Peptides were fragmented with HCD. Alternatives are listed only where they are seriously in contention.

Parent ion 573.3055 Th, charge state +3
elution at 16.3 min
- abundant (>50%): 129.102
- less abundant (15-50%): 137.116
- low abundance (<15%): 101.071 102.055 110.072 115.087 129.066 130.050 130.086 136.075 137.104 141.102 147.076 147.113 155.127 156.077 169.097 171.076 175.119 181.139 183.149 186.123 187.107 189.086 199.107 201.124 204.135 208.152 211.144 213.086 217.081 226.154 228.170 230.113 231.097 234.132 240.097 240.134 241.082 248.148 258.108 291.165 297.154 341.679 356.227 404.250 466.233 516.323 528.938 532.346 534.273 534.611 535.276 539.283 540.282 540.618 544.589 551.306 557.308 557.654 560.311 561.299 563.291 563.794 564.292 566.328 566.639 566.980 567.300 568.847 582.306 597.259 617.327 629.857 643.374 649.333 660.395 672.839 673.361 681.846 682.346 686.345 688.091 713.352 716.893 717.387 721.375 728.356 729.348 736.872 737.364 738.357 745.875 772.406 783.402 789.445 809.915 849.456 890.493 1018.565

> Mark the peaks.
{"y1 +K": 147.11, "y2 +G": 204.14, "y3 +S": 291.17, "y4 +L": 404.25, "y5 +K": 532.35, "y6 +Q": 660.40, "y7 +E": 789.45, "y8 +T": 890.49, "y9 +Q": 1018.57, "y10(2+) +T": 560.31, "y11(2+) +N": 617.33, "y12(2+) +E": 681.85, "y13(2+) +Q": 745.88, "y14(2+) +K": 809.92, "y14(3+)": 540.28, "b2 +VK": 228.17, "b3 +Q": 356.23, "y1-18": 129.10, "y1-17": 130.09, "y2-18": 186.12, "y2-17": 187.11, "y6-17": 643.37, "y7-17": 772.41, "y10-18(2+)": 551.31, "y12-18(2+)": 672.84, "y13-18(2+)": 736.87, "y13-17(2+)": 737.36, "b2-17": 211.14, "b4-18(2+)": 234.13, "b6-18": 682.35, "b6-18(2+)": 341.68, "b11-17(2+)": 649.33, "prec-18(3+)": 567.30, "Q immonium": 101.07, "E immonium": 102.06, "y14(3+) iso1": 540.62}

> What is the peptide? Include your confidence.
VKQENTQTEQKLSGK (secure)